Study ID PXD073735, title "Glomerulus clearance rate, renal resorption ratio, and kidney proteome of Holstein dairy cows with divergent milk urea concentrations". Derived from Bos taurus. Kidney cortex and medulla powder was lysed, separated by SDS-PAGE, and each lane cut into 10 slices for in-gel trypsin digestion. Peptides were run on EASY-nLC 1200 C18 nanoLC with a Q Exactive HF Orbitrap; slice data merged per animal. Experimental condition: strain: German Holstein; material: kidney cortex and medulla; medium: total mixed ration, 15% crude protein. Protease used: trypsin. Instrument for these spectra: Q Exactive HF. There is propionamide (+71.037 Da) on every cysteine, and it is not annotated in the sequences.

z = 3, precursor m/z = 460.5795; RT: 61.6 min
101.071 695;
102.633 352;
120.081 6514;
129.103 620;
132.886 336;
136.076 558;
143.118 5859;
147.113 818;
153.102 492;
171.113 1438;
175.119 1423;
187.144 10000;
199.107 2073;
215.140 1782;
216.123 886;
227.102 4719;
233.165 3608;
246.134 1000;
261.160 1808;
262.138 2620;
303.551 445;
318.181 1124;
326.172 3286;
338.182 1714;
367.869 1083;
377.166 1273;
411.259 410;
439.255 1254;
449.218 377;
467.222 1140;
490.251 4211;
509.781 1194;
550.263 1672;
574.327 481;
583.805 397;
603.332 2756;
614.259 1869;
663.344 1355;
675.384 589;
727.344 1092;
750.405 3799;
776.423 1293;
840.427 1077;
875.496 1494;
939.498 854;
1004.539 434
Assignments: 175.119 -> y1; 338.182 -> y2; 467.222 -> y3; 614.259 -> y4; 727.344 -> y5; 840.427 -> y6; 939.498 -> y7; 215.140 -> b2; 449.218 -> y3-18; 550.263 -> y4-64; 663.344 -> y5-64; 875.496 -> y7-64; 1004.539 -> y8-64; 187.144 -> a2; 326.172 -> int(PEV); 439.255 -> int(LPEV); 136.076 -> imm Y
Likeliest peptide: TLPEVLIM[Oxidation]EYR, 99%
Chemical formula: C62H102N14O19S; Calculated monoisotopic mass: 1378.7166 Da; Explained intensity: 37%; Cleavages seen: 8 of 10; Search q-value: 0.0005; Source protein: 3-hydroxyisobutyryl-CoA hydrolase, mitochondrial (HIBCH, Q2HJ73); Taxon: Bos taurus; Observed mass: 1378.717 Da
Probably mixed in: GLFIIDDK/2 at m/z 460.76, with 147.113 -> y1; 171.113 -> b2; 262.138 -> y2; 318.181 -> b3; 377.166 -> y3; 490.251 -> y4; 603.332 -> y5; 750.405 -> y6